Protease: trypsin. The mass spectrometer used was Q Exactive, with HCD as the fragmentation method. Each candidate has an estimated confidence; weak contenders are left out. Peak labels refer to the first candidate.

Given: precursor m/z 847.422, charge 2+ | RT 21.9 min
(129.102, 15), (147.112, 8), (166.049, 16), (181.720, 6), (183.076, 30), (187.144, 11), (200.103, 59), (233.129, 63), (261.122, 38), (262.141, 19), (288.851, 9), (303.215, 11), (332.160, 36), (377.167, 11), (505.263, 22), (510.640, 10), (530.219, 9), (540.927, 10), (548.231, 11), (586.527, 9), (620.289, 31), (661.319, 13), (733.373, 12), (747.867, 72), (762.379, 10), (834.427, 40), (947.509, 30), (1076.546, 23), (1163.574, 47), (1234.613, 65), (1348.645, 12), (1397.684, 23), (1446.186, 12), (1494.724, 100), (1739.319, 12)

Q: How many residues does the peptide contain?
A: It has 15 residues.

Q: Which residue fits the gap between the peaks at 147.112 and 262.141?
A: The residue matching the gap of 115.029 is aspartate (D), residue mass 115.027.

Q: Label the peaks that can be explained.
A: 147.112 (y(1)) | 262.141 (y(2)) | 377.167 (y(3)) | 505.263 (y(4)) | 620.289 (y(5)) | 733.373 (y(6)) | 834.427 (y(7)) | 947.509 (y(8)) | 1076.546 (y(9)) | 1163.574 (y(10)) | 1234.613 (y(11)) | 1397.684 (y(12)) | 1494.724 (y(13)) | 747.867 (y(13)(2+)) | 200.103 (b(2)) | 129.102 (y(1)-18) | 183.076 (b(2)-17) | 233.129 (internal PY-28) | 261.122 (internal PY) | 332.160 (internal PYA) | 661.319 (internal PYASEI)

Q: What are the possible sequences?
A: AQPYASEITIDKDDK
ID confidence: near certain

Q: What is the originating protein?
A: Phosphocarrier, HPr family (HMP0721_0030, E6MDE8, Pseudoramibacter alactolyticus), residues 26 to 40.

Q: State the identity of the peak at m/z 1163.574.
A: m/z 1163.574 corresponds to y(10), i.e. the last 10 residues (SEITIDKDDK), charge 1+.